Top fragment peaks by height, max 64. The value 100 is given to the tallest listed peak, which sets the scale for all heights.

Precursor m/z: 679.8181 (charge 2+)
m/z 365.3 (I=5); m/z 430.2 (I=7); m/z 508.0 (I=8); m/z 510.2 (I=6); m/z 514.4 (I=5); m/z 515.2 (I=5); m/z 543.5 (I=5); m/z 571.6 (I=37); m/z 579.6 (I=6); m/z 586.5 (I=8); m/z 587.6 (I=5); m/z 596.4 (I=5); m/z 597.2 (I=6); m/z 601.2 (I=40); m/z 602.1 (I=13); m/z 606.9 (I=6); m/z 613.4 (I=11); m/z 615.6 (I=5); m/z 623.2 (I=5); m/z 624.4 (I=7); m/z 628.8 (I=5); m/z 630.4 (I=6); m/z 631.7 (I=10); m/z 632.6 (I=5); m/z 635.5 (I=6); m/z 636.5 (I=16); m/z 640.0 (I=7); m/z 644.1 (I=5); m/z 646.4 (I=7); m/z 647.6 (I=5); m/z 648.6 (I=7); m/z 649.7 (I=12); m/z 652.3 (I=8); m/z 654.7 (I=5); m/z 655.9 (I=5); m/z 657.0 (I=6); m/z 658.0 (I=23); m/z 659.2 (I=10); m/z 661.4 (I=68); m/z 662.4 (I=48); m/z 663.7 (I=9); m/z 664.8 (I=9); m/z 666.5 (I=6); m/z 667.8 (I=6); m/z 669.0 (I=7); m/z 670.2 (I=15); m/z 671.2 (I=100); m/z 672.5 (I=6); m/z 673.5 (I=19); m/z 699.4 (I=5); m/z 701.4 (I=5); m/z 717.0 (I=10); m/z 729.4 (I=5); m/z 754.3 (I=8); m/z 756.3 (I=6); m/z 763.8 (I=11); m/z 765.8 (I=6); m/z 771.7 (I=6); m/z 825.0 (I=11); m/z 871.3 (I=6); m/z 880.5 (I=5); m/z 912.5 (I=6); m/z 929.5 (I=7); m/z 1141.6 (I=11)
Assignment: GC[Carbamidomethyl]PDVQ[Deamidated]ASLPDAK (90%)
Modified residues: carbamidomethylation on C2 and deamidation on Q6; Formula: C56H91N15O22S; Backbone bonds with an ion: 4 of 12; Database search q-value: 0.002; Protein match: N-acetylmuramoyl-L-alanine amidase (PGLYRP2, Q96PD5); Residues: 195-207; Species: Homo sapiens; Neutral mass: 1357.622 Da; Stretches of unproven order: G1-C2, P3-Q6, L9-K13
Assigned peaks: [(543.5, "y5"), (571.6, "y11++"), (613.4, "y6-NH3"), (630.4, "y6"), (658.0, "b6"), (659.2, "b6 13C"), (671.2, "p-H2O++"), (729.4, "b7"), (1141.6, "y11 or b11")]

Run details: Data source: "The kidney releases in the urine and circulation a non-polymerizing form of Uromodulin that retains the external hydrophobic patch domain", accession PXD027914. Sample from Homo sapiens. Experimental condition: method: Orbitrap Fusion Lumos, trypsin digest, CID. Peptides were produced with trypsin as the protease. The fragments were produced by CID. Fragment tolerance: 0.5 m/z.